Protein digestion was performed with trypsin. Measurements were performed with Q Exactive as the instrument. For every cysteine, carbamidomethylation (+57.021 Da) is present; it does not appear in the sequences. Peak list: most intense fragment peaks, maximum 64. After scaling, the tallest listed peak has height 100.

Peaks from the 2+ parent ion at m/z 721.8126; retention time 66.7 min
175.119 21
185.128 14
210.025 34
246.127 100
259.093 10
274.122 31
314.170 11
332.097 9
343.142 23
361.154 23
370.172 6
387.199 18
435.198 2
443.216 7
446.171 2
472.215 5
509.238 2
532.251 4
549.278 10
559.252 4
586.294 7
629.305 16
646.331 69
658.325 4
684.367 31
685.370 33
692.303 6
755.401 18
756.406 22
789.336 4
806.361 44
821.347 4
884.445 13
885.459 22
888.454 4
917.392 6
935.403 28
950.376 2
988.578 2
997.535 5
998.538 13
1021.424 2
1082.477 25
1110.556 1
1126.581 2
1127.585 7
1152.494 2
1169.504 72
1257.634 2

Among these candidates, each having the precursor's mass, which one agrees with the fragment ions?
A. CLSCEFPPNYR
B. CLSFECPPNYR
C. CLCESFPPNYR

CLSFECPPNYR (B).

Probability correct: 0.99
Identified fragments: 246.13 is a2, 1169.50 is y9, 646.33 is y5, 806.36 is y6, 274.12 is b2, 935.40 is y7, 1082.48 is y8, 343.14 is b3-H2O, 361.15 is b3, 175.12 is y1, 629.31 is y5-NH3, 549.28 is y4, 917.39 is y7-H2O, 472.22 is internal PPNY, 789.34 is y6-NH3, 532.25 is y4-NH3, 435.20 is y3-NH3